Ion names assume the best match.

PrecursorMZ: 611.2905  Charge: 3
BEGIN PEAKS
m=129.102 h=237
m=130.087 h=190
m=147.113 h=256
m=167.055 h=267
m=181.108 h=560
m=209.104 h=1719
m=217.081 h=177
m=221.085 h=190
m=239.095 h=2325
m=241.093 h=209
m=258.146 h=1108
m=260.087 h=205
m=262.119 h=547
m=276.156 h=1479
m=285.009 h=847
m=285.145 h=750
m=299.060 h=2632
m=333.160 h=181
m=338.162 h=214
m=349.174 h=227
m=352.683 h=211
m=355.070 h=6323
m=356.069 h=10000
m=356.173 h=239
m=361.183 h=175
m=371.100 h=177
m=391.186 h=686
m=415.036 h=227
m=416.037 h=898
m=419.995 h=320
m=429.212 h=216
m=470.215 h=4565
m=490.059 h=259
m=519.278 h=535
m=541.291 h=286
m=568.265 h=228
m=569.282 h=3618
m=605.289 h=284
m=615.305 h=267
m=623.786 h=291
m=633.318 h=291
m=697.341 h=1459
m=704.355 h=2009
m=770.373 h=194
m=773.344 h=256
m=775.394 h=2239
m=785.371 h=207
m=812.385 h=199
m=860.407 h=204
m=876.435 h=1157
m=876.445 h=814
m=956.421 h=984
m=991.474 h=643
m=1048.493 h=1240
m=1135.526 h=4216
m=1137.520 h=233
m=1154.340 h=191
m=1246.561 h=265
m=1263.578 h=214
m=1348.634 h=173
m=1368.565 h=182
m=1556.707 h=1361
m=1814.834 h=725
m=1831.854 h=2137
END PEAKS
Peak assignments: y1 +K 147.113; y2 +E 276.156; y3 +D 391.186; y4 +K 519.278; y5 +N 633.318; y6 +A 704.355; y6^2 352.683; y7 +A 775.394; y8 +T 876.445; y9 +D 991.474; y10 +G 1048.493; y11 +S 1135.526; y11^2 568.265; y12 +Q 1263.578; y15^2 +FNV 812.385; b2 +HA 209.104; b3 +F 356.173; b4 +N 470.215; b5 +V 569.282; b5^2 285.145; b6 +Q 697.341; b6^2 349.174; b9 +SGD 956.421; b15 1556.707; y1-H2O 129.102; y1-NH3 130.087; y2-H2O 258.146; y5-H2O 615.305; y12-NH3 1246.561; y12-NH3^2 623.786; b3-H2O 338.162; a2 181.108; a5 541.291; precursor-H2O^3 605.289; precursor 1831.854; internal DT 217.081; internal SGD 260.087; internal FN 262.119; internal NVQS 429.212
Proposed sequence: HAFNVQSGDTAANKDEK (99%)
Mods: none
Chemical formula: C76H118N24O29
Calculated monoisotopic mass: 1830.8497 Da
Precursor error: +0.0 ppm
Matched intensity: 57%
Bond coverage: 15 of 16
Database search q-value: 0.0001
Source protein: DnaJ homolog dnj-5 (LOC113502381, A0A7E5WG96)

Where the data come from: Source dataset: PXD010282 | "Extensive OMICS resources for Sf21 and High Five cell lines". Species in the dataset: Spodoptera frugiperda and Trichoplusia ni. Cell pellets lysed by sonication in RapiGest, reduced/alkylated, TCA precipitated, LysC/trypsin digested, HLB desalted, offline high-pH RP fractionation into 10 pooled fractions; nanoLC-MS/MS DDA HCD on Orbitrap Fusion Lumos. Sample details: strain: High Five; material: cells; extract: tryptic peptides, high pH reversed-phase prefractionated; method: MaxQuant Andromeda peak list, HCD FTMS. Proteolysis was carried out with trypsin. Fragment m/z values are singly charged equivalents where a charge could be assigned, and as recorded otherwise.